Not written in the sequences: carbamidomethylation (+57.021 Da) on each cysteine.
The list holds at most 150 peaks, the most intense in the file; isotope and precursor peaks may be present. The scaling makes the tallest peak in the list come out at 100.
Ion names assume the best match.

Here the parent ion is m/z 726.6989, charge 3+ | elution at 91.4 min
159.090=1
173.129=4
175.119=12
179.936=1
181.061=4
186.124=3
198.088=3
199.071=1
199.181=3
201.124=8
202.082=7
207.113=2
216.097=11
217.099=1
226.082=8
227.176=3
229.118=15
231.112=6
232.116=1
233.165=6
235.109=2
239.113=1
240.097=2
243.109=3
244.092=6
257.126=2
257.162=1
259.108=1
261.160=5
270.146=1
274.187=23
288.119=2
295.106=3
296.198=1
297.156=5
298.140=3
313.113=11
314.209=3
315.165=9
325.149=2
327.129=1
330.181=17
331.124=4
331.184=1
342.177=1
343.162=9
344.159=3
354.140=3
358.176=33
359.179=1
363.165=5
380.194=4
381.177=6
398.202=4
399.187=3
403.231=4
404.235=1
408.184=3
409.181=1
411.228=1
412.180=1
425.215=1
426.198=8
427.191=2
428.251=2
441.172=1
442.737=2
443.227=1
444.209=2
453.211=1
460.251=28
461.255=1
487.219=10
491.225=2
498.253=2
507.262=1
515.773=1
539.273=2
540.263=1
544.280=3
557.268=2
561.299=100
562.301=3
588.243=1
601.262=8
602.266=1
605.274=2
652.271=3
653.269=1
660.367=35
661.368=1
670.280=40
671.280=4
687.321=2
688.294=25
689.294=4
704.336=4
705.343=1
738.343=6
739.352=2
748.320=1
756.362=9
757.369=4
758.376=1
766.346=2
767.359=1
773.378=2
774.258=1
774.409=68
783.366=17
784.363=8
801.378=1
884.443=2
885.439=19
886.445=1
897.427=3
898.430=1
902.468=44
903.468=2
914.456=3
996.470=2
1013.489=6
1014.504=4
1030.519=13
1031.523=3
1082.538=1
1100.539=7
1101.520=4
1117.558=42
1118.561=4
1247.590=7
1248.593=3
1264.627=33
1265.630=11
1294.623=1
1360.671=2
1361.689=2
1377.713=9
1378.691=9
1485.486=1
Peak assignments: 175.12 -> y1 +R | 274.19 -> y2 +V | 403.23 -> y3 +E | 460.25 -> y4 +G | 561.30 -> y5 +T | 660.37 -> y6 +V | 774.41 -> y7 +N | 902.47 -> y8 +Q | 1030.52 -> y9 +Q | 515.77 -> y9 2+ | 1117.56 -> y10 +S | 1264.63 -> y11 +F | 1377.71 -> y12 +I | 259.11 -> b2 +[Glu->pyro-Glu]-EF | 358.18 -> b3 +V | 487.22 -> b4 +E | 601.26 -> b5 +N | 688.29 -> b6 +S | 801.38 -> b7 +I | 914.46 -> b8 +I | 257.16 -> y2-NH3 | 443.23 -> y4-NH3 | 885.44 -> y8-NH3 | 442.74 -> y8-H2O 2+ | 1100.54 -> y10-NH3 | 1247.59 -> y11-NH3 | 670.28 -> b6-H2O | 783.37 -> b7-H2O | 897.43 -> b8-NH3 | 231.11 -> a2 | 330.18 -> a3 | 773.38 -> a7 | 173.13 -> internal-SI-CO | 198.09 -> internal-SQ-H2O | 199.18 -> internal-II-CO | 201.12 -> internal-SI | 202.08 -> internal-NS | 207.11 -> internal-FS-CO | 216.10 -> internal-SQ | 217.10 -> internal-FS-H2O | 226.08 -> internal-EN-H2O | 227.18 -> internal-II | 229.12 -> internal-VE | 233.17 -> internal-IF-CO | 235.11 -> internal-FS | 243.11 -> internal-QN | 244.09 -> internal-EN | 257.13 -> internal-QQ | 261.16 -> internal-IF | 288.12 -> internal-TGE | 296.20 -> internal-SII-H2O | 297.16 -> internal-NSI-H2O | 313.11 -> internal-ENS-H2O | 314.21 -> internal-SII | 315.17 -> internal-NSI | 325.15 -> internal-VEN-H2O | 331.12 -> internal-ENS | 342.18 -> internal-QNV | 343.16 -> internal-VEN | 344.16 -> internal-SQQ | 363.17 -> internal-FSQ | 428.25 -> internal-NSII | 444.21 -> internal-ENSI | 491.23 -> internal-FSQQ | 232.12 -> a2 isotope | 331.18 -> a3 isotope | 359.18 -> b3 isotope | 404.24 -> y3 isotope | 461.26 -> y4 isotope | 562.30 -> y5 isotope | 602.27 -> b5 isotope | 661.37 -> y6 isotope | 671.28 -> b6-H2O isotope | 689.29 -> b6 isotope | 784.36 -> b7-H2O isotope | 886.45 -> y8-NH3 isotope | 898.43 -> b8-NH3 isotope | 903.47 -> y8 isotope | 1031.52 -> y9 isotope | 1118.56 -> y10 isotope | 1248.59 -> y11-NH3 isotope | 1265.63 -> y11 isotope
Suggested sequence: [Glu->pyro-Glu]-EFVENSIIFSQQNVTGEVR
Estimated confidence: 0.75
Close rivals: none found
Observed mass: 2177.075 Da

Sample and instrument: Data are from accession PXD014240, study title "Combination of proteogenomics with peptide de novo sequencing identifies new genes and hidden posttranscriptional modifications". Sample source (organism): Sordaria macrospora. Conditions of this sample: strain: R19027 (wild type); genotype: wild type; genome: PRJNA391581; material: mycelium; time: 7 days; medium: BMM liquid medium; method: trypsin digestion, pH 8. Proteins were digested with trypsin.